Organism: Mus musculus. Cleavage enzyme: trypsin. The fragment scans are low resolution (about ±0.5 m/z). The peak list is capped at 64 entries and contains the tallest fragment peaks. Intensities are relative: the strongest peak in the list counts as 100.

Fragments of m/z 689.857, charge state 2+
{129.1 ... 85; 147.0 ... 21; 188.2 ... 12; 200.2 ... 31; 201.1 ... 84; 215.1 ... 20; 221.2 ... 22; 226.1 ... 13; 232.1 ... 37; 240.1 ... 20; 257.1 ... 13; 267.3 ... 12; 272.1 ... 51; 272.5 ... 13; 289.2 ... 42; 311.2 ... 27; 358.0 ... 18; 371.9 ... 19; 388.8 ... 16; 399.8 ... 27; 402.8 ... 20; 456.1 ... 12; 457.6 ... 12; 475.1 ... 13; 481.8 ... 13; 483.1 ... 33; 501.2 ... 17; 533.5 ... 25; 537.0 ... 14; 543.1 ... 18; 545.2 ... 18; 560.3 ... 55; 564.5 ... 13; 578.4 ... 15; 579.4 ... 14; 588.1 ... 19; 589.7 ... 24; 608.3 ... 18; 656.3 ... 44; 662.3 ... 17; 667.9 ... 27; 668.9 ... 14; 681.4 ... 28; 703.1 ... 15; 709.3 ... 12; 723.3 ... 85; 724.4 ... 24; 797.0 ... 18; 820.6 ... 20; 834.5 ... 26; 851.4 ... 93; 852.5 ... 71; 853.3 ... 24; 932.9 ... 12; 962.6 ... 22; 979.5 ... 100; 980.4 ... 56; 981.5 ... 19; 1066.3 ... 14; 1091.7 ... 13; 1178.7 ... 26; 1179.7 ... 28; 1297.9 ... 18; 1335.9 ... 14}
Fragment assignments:
- 232.1: y2 +GR
- 560.3: y6
- 723.3: y7 +Y
- 851.4: y8 +Q
- 979.5: y9 +K
- 1178.7: y11 +AQ
- 201.1: b2 +AE
- 272.1: b3 +A
- 656.3: b6 +QKQ
- 215.1: y2-NH3
- 834.5: y8-NH3
- 724.4: y7 13C
- 980.4: y9 13C
Proposed sequence: AEAQKQYSAAVGR
Certainty: 0.99
Not ruled out: none in contention
Monoisotopic mass: 1377.7001 Da
Explained intensity: 39%
Bond coverage: 7 of 12
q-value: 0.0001
Neutral mass: 1377.699 Da